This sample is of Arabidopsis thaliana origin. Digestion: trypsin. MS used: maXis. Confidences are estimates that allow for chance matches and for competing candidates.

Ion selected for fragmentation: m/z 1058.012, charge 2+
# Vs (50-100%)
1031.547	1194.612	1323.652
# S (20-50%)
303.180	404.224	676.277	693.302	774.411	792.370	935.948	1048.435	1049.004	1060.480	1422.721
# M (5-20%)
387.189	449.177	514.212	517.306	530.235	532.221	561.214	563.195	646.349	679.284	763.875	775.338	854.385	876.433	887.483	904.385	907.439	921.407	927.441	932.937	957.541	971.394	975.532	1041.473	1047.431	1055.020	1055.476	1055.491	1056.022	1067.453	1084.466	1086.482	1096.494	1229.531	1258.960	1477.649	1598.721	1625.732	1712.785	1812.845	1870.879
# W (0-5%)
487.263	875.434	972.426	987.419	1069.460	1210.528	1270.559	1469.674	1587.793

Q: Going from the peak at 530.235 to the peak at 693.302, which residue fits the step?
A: Measured gap 163.067 versus residue mass 163.063: a match to tyrosine (Y).

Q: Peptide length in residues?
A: Its length is 19 residues.

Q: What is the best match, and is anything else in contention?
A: MIGGGNYVEYGSLQELTQR
ID confidence: 99%
Alternatives: -

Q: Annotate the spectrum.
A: y2 (303.180); y3 (404.224); y4 (517.306); y5 (646.349); y6 (774.411); y7 (887.483); y9 (1031.547); y10 (1194.612); y11 (1323.652); y12 (1422.721); y16++ (907.439); y17 (1870.879); y17++ (935.948); b6 (530.235); b7 (693.302); b8 (792.370); b9 (921.407); b10 (1084.466); b14 (1469.674); b15 (1598.721); b17 (1812.845); y17-NH3++ (927.441); b7-NH3 (676.277); b8-NH3 (775.338); b9-NH3 (904.385); b10-NH3 (1067.453); b12-H2O (1210.528); parent-H2O++ (1049.004)

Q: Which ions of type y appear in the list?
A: y2, y3, y4, y5, y6, y7, y9, y10, y11, y12, y16 and y17.

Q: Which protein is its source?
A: SEC1 family transport protein SLY1 (SLY1, Q9SL48), residues 563 to 581 (shared; other genes: 2).